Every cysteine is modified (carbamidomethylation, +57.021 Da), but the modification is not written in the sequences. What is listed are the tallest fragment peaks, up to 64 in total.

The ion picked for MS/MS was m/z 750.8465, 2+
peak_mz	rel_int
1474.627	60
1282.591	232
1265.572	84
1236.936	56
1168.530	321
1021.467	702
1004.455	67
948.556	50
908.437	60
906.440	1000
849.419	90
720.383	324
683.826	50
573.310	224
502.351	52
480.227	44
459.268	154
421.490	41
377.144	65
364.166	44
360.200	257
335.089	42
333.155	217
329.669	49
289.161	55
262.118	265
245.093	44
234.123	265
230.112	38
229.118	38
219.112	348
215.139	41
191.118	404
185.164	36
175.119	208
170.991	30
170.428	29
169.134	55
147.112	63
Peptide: AFNFDGEFNVANR (prob. 0.99)
Mods: none
Molecular formula: C67H93N19O21
Precursor error: -0.6 ppm
Bond coverage: 11 of 12
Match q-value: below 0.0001
Measured neutral mass: 1499.678 Da
Stretches of unproven order: A1-F2
Identified fragments: 175.119 [y(1)+], 191.118 [a(2)+], 219.112 [b(2)+], 234.123 [int(FN-CO)], 262.118 [int(FN)], 289.161 [y(2)+], 333.155 [b(3)+], 360.200 [y(3)+], 377.144 [int(NFD)], 459.268 [y(4)+], 480.227 [b(4)+], 573.310 [y(5)+], 720.383 [y(6)+], 849.419 [y(7)+], 906.440 [y(8)+], 1021.467 [y(9)+], 1168.530 [y(10)+], 1282.591 [y(11)+]

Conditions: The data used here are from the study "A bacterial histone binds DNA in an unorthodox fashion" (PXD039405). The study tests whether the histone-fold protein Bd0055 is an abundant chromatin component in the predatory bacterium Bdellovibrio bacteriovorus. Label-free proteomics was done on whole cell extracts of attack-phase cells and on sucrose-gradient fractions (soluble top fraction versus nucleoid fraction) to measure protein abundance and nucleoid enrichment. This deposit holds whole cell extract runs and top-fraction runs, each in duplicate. Conditions of this sample: organism: Bdellovibrio bacteriovorus; material: cells; extract: whole cell extract; method: Q Exactive, HCD, 120 min gradient. Protein cleavage by trypsin. Ion dissociation was performed by HCD.